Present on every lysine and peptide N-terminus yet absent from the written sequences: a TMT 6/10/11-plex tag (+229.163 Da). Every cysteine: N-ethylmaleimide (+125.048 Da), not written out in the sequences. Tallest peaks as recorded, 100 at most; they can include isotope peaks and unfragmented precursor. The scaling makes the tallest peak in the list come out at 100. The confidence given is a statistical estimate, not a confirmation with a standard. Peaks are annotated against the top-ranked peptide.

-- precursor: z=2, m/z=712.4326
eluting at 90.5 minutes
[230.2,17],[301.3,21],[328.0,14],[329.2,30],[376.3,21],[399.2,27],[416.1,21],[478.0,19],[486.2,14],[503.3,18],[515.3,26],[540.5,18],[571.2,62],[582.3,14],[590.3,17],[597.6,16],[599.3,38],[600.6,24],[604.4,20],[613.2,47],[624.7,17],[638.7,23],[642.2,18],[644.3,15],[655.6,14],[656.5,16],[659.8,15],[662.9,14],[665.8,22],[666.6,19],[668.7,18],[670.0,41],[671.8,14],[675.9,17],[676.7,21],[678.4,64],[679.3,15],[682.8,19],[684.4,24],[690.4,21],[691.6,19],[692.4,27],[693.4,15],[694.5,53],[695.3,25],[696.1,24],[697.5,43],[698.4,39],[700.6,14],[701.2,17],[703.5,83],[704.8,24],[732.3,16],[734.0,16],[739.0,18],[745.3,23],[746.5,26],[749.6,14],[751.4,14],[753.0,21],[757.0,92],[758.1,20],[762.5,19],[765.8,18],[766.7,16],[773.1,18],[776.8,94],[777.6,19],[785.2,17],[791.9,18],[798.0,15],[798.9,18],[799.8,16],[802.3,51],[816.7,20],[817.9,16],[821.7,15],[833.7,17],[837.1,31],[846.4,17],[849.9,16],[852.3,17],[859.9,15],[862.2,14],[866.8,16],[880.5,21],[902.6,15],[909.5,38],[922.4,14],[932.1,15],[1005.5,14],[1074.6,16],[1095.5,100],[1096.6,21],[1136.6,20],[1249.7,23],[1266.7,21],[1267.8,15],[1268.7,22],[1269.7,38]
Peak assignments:
1095.5  y9
703.5  precursor-H2O^2+
678.4  b4
909.5  y7
329.2  b1
746.5  y6
515.3  b3
1249.7  b9
416.1  b2
301.3  a1
1096.6  y9 isotope
1136.6  b8
679.3  b4 isotope
1005.5  b7-H2O
Candidate: VSVYPFTLIR
Estimated probability: 0.99
Close rivals: none
Mods: only the fixed ones | Share of listed intensity explained: 20% | Bonds covered: 6 of 9 | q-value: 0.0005 | From protein: Solute carrier family 25 member 44 (Slc25a44, Q8BGF9) | Residues: 33-42 | Neutral mass: 1422.851 Da | Order taken from the database: P5-L8

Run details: Biological source: Mus musculus. Digest: trypsin. The measurements used LTQ Orbitrap Velos as the mass spectrometer and CID for fragmentation. Fragment masses are of low resolution, good to about 0.5 m/z.